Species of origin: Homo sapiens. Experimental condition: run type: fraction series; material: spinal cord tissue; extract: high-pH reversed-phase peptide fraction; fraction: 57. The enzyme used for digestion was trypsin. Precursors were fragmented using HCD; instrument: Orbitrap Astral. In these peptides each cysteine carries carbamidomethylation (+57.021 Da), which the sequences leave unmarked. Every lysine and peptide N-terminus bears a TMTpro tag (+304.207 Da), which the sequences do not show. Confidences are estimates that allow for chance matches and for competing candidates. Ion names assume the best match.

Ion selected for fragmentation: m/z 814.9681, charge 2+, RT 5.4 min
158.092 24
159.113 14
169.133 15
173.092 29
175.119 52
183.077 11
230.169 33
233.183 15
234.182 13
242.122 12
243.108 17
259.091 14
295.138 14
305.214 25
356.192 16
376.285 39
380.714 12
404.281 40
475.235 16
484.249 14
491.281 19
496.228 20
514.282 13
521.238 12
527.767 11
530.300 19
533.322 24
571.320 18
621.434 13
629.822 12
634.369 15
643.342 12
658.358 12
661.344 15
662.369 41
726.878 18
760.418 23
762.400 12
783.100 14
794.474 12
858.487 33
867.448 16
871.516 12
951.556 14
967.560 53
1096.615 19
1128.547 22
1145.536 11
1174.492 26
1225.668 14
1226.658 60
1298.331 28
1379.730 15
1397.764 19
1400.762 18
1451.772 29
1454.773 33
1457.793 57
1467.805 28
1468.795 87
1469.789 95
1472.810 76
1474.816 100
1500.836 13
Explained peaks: 175.119 -> y1 +R | 530.300 -> y4 +NQI | 658.358 -> y5 +Q | 967.560 -> y8 +PVL | 1096.615 -> y9 +E | 1225.668 -> y10 +E | 404.281 -> b1 +V | 533.322 -> b2 +E | 662.369 -> b3 +E | 858.487 -> b5 +PV | 158.092 -> y1-17 | 376.285 -> a1 | 634.369 -> a3 | 356.192 -> internal-LQN | 484.249 -> internal-LQNQ | 305.214 -> tag ion
Leading candidate: VEEPVLQNQIR
Est. probability: 99%
Runners-up: n/a
Mods: only the fixed ones | Formula: C65[13C]7H122N18[15N]2O22 | Calculated mass: 1627.9218 Da | Share of listed intensity explained: 27% | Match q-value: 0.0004 | From protein: Arf-GAP with GTPase, ANK repeat and PH domain-containing protein 1 (AGAP1, Q9UPQ3) | Position in protein: 37-47 | Organism: Homo sapiens | Neutral mass: 1627.922 Da | Order not fixed by the main ion series: P4-V5, N8-I10